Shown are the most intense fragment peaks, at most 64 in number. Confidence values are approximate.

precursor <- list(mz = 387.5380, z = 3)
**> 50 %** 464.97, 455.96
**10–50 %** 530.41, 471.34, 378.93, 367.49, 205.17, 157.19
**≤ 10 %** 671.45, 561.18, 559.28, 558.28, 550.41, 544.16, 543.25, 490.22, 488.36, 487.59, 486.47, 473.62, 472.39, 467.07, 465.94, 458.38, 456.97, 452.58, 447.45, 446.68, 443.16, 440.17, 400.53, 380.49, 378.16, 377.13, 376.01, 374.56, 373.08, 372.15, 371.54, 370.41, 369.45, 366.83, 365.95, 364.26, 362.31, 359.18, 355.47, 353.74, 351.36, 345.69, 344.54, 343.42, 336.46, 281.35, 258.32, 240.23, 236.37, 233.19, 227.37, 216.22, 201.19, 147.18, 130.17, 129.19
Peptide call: TMEQAEPVKK
ID confidence: confident, 99%
Not ruled out: nothing close
PTMs: none
Calculated mass: 1159.5907 Da
Precursor mass error: +1.3 ppm
Share of listed intensity explained: 58%
Cleavages seen: 6 of 9
Labelled peaks:
- 147.18: y1
- 205.17: a2
- 233.19: b2
- 455.96: y8-H2O 2+
- 464.97: y8 2+
- 471.34: y4
- 472.39: y4 13C
- 490.22: b4
- 530.41: y9 2+
- 561.18: b5

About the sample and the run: The sample was taken from Magallana gigas. Experimental condition: material: gill mitochondria; extract: phosphoprotein-enriched mitochondrial proteins. Peptides were generated by digestion with trypsin. Fragment masses are of low resolution, good to about 0.5 m/z.